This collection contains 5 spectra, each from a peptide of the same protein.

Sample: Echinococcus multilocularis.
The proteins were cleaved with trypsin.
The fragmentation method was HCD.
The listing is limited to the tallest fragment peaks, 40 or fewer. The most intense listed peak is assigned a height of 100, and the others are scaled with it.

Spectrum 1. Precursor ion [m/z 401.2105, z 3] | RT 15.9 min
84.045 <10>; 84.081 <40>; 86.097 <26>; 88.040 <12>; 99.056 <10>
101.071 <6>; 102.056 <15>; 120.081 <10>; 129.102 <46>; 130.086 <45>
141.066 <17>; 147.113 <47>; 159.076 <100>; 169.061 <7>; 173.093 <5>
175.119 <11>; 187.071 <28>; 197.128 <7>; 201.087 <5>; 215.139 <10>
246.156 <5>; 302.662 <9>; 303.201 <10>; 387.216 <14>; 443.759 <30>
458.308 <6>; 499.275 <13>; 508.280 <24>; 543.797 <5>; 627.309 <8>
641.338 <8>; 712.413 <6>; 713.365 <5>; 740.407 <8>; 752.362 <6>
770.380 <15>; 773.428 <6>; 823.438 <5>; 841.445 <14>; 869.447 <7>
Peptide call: DAEINRAEGVK (99%)
Fragment matches:
84.045 <10> (immonium E-H2O); 84.081 <40> (immonium K-NH3); 86.097 <26> (immonium L/I); 88.040 <12> (a1); 99.056 <10> (?)
101.071 <6> (?); 102.056 <15> (immonium E); 120.081 <10> (?); 129.102 <46> (y1-H2O); 130.086 <45> (y1-NH3)
141.066 <17> (?); 147.113 <47> (y1); 159.076 <100> (a2); 169.061 <7> (b2-H2O); 173.093 <5> (internal AE-CO)
175.119 <11> (?); 187.071 <28> (b2); 197.128 <7> (?); 201.087 <5> (internal AE); 215.139 <10> (?)
246.156 <5> (?); 302.662 <9> (?); 303.201 <10> (y3); 387.216 <14> (y7^2+); 443.759 <30> (y8^2+)
458.308 <6> (?); 499.275 <13> (y9-H2O^2+); 508.280 <24> (y9^2+); 543.797 <5> (y10^2+); 627.309 <8> (?)
641.338 <8> (?); 712.413 <6> (?); 713.365 <5> (?); 740.407 <8> (?); 752.362 <6> (b7-H2O)
770.380 <15> (b7); 773.428 <6> (y7); 823.438 <5> (?); 841.445 <14> (?); 869.447 <7> (?)

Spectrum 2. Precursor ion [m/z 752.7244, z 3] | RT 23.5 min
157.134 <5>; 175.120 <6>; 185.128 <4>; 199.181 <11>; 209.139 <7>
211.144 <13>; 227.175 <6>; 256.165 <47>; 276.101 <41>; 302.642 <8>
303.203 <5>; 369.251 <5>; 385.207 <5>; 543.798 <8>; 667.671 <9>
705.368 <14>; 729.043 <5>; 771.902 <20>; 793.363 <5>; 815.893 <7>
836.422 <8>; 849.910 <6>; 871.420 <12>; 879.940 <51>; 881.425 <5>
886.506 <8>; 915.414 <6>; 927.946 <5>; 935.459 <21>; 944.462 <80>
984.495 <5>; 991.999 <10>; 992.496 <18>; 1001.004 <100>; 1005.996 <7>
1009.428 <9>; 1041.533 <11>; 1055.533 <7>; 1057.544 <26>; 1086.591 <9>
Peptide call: AAILESEGQRDAEINRAEGVK (99%)
Fragment matches:
157.134 <5> (internal AI-CO); 175.120 <6> (?); 185.128 <4> (internal AI); 199.181 <11> (internal IL-CO); 209.139 <7> (?)
211.144 <13> (?); 227.175 <6> (internal IL); 256.165 <47> (b3); 276.101 <41> (?); 302.642 <8> (?)
303.203 <5> (y3); 369.251 <5> (b4); 385.207 <5> (?); 543.798 <8> (y10^2+); 667.671 <9> (y18^3+)
705.368 <14> (y19^3+); 729.043 <5> (y20^3+); 771.902 <20> (y14^2+); 793.363 <5> (?); 815.893 <7> (?)
836.422 <8> (y15^2+); 849.910 <6> (?); 871.420 <12> (y16-NH3^2+); 879.940 <51> (y16^2+); 881.425 <5> (?)
886.506 <8> (y8); 915.414 <6> (?); 927.946 <5> (?); 935.459 <21> (y17-H2O^2+); 944.462 <80> (y17^2+)
984.495 <5> (?); 991.999 <10> (y18-H2O^2+); 992.496 <18> (y18-NH3^2+); 1001.004 <100> (y18^2+); 1005.996 <7> (b19^2+)
1009.428 <9> (?); 1041.533 <11> (?); 1055.533 <7> (?); 1057.544 <26> (y19^2+); 1086.591 <9> (y10)

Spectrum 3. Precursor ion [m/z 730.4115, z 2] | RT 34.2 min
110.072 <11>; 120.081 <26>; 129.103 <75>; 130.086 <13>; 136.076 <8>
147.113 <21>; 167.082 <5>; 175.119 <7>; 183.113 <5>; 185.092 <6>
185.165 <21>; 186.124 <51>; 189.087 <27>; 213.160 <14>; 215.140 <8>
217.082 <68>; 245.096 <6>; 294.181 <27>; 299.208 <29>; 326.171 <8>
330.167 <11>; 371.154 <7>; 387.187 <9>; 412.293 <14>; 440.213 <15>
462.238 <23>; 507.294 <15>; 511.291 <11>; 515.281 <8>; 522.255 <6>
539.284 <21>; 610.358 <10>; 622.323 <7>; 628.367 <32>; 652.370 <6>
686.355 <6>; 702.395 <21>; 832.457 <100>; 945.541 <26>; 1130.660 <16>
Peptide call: SEIGKIPLDNVFK (99%)
Fragment matches:
110.072 <11> (?); 120.081 <26> (immonium F); 129.103 <75> (y1-H2O); 130.086 <13> (y1-NH3); 136.076 <8> (?)
147.113 <21> (y1); 167.082 <5> (?); 175.119 <7> (?); 183.113 <5> (?); 185.092 <6> (?)
185.165 <21> (?); 186.124 <51> (internal GK); 189.087 <27> (a2); 213.160 <14> (?); 215.140 <8> (?)
217.082 <68> (b2); 245.096 <6> (?); 294.181 <27> (y2); 299.208 <29> (internal IGK); 326.171 <8> (internal PLD)
330.167 <11> (b3); 371.154 <7> (?); 387.187 <9> (b4); 412.293 <14> (internal IGKI); 440.213 <15> (internal PLDN)
462.238 <23> (?); 507.294 <15> (y4); 511.291 <11> (?); 515.281 <8> (b5); 522.255 <6> (?)
539.284 <21> (internal PLDNV); 610.358 <10> (b6-H2O); 622.323 <7> (y5); 628.367 <32> (b6); 652.370 <6> (?)
686.355 <6> (internal PLDNVF); 702.395 <21> (?); 832.457 <100> (y7); 945.541 <26> (y8); 1130.660 <16> (y10)

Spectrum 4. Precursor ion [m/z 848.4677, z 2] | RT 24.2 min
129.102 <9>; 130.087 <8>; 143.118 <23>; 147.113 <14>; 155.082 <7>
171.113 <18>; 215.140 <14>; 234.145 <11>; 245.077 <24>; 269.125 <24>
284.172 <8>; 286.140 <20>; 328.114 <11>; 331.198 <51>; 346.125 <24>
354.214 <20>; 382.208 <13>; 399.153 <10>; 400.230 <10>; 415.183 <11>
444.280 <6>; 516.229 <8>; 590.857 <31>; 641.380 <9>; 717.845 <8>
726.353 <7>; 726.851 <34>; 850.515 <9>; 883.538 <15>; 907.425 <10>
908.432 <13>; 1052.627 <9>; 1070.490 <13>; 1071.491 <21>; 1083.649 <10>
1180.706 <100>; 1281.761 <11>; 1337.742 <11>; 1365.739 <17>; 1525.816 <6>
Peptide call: AVDETPTVSRPVLPSK (99%)
Fragment matches:
129.102 <9> (y1-H2O); 130.087 <8> (y1-NH3); 143.118 <23> (a2); 147.113 <14> (y1); 155.082 <7> (?)
171.113 <18> (b2); 215.140 <14> (?); 234.145 <11> (y2); 245.077 <24> (internal DE); 269.125 <24> (?)
284.172 <8> (?); 286.140 <20> (b3); 328.114 <11> (internal DET-H2O); 331.198 <51> (y3); 346.125 <24> (internal DET)
354.214 <20> (?); 382.208 <13> (?); 399.153 <10> (?); 400.230 <10> (?); 415.183 <11> (b4)
444.280 <6> (y4); 516.229 <8> (b5); 590.857 <31> (y11^2+); 641.380 <9> (y12^2+); 717.845 <8> (?)
726.353 <7> (?); 726.851 <34> (?); 850.515 <9> (?); 883.538 <15> (y8); 907.425 <10> (?)
908.432 <13> (?); 1052.627 <9> (?); 1070.490 <13> (?); 1071.491 <21> (?); 1083.649 <10> (y10)
1180.706 <100> (y11); 1281.761 <11> (y12); 1337.742 <11> (a13); 1365.739 <17> (b13); 1525.816 <6> (y14)

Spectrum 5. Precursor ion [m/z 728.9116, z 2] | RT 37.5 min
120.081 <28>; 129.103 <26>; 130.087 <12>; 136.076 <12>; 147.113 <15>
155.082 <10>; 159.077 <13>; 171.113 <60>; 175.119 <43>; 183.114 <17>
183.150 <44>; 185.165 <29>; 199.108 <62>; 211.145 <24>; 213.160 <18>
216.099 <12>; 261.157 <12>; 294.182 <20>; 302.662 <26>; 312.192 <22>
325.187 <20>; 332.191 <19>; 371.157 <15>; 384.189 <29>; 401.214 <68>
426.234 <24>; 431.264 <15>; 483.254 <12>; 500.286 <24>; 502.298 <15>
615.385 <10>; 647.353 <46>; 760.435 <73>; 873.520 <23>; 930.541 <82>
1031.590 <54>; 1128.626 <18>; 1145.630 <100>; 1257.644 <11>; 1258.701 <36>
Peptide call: TPINTGILFVPER (99%)
Fragment matches:
120.081 <28> (immonium F); 129.103 <26> (?); 130.087 <12> (?); 136.076 <12> (?); 147.113 <15> (?)
155.082 <10> (?); 159.077 <13> (?); 171.113 <60> (a2); 175.119 <43> (y1); 183.114 <17> (?)
183.150 <44> (internal PI-CO); 185.165 <29> (?); 199.108 <62> (b2); 211.145 <24> (internal PI); 213.160 <18> (?)
216.099 <12> (internal NT); 261.157 <12> (?); 294.182 <20> (b3-H2O); 302.662 <26> (?); 312.192 <22> (b3)
325.187 <20> (internal PIN); 332.191 <19> (?); 371.157 <15> (?); 384.189 <29> (y3-NH3); 401.214 <68> (y3)
426.234 <24> (b4); 431.264 <15> (?); 483.254 <12> (y4-NH3); 500.286 <24> (y4); 502.298 <15> (?)
615.385 <10> (?); 647.353 <46> (y5); 760.435 <73> (y6); 873.520 <23> (y7); 930.541 <82> (y8)
1031.590 <54> (y9); 1128.626 <18> (?); 1145.630 <100> (y10); 1257.644 <11> (?); 1258.701 <36> (?)
Likely co-fragmented peptide: TGTDLENLIAVANK [z=2] - y1 147.113, b2 159.077, y2 261.157, y3 332.191, y4 431.264, y5 502.298, y6 615.385

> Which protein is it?
Stomatin protein 2 (EmuJ_000951400, A0A068YHZ2).

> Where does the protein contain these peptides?
TPINTGILFVPER (25-37), SEIGKIPLDNVFK (129-141), AAILESEGQRDAEINRAEGVK (195-215), DAEINRAEGVK (205-215), AVDETPTVSRPVLPSK (317-332).

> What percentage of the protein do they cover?
18% (63 of 345 residues).